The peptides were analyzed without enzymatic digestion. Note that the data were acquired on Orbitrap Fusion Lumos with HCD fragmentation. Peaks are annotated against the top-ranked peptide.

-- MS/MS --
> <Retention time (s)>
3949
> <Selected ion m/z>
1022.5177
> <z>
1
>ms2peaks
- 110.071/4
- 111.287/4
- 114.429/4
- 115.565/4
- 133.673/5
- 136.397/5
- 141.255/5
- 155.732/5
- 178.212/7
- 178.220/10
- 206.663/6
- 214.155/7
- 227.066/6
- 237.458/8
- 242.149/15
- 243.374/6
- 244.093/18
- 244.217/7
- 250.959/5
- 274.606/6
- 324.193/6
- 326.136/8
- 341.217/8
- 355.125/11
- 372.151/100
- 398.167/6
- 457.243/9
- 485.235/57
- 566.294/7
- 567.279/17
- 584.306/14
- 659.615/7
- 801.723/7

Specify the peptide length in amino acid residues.
Number of residues: 9.

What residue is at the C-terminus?
Residue: tyrosine (Y).

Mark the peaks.
y3 +GSY	326.136
b2 +NE	244.093
b3 +Q	372.151
b4 +L	485.235
b5 +V	584.306
b5-H2O	566.294
b5-NH3	567.279
a4	457.243
int QL-CO	214.155
int QL	242.149
int QLV	341.217

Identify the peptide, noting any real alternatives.
NEQLVIGSY (0.99)

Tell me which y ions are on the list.
y3.